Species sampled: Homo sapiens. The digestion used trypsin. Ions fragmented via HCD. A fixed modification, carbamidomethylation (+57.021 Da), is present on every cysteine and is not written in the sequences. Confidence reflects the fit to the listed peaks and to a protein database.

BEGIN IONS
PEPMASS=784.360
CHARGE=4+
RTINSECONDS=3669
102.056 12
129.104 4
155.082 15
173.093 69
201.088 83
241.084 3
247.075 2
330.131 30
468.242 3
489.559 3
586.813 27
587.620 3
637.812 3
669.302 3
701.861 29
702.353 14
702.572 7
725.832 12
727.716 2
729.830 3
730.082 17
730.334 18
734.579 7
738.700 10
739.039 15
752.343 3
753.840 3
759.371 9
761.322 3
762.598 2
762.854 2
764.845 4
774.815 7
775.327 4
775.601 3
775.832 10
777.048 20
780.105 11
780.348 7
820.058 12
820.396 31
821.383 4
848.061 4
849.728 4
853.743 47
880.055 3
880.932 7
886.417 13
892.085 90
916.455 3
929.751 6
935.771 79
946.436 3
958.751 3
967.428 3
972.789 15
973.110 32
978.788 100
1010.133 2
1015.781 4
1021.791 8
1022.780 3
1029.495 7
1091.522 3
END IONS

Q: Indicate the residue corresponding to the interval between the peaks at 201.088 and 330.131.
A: A gap of 129.043 fits glutamate (E), residue mass 129.043.

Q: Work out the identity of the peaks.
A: 978.788 (y27³⁺), 892.085 (y25³⁺), 201.088 (b2), 935.771 (y26³⁺), 173.093 (a2), 853.743 (y24³⁺), 820.396 (y23³⁺ 13C), 330.131 (b3), 701.861 (y13²⁺), 586.813 (y11²⁺), 777.048 (y22³⁺), 739.039 (y21³⁺ 13C), 820.058 (y23³⁺), 102.056 (E immonium), 780.105 (precursor-NH3⁴⁺), 738.700 (y21³⁺), 759.371 (y14²⁺), 1021.791 (y28³⁺), 1029.495 (y20²⁺), 880.932 (y17²⁺), 129.104 (y1-H2O), 916.455 (y18²⁺), 468.242 (y13³⁺), 587.620 (y17³⁺), 247.075 (internal MD)

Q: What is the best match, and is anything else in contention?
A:
1) AEEMDTEDRPEASGVDTEPRSGGREANTK (prob. 0.99)

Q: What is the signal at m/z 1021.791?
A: m/z: 1021.791 | Ion: y28³⁺ | Description: the last 28 residues (EEMDTEDRPEASGVDTEPRSGGREANTK), charge 3+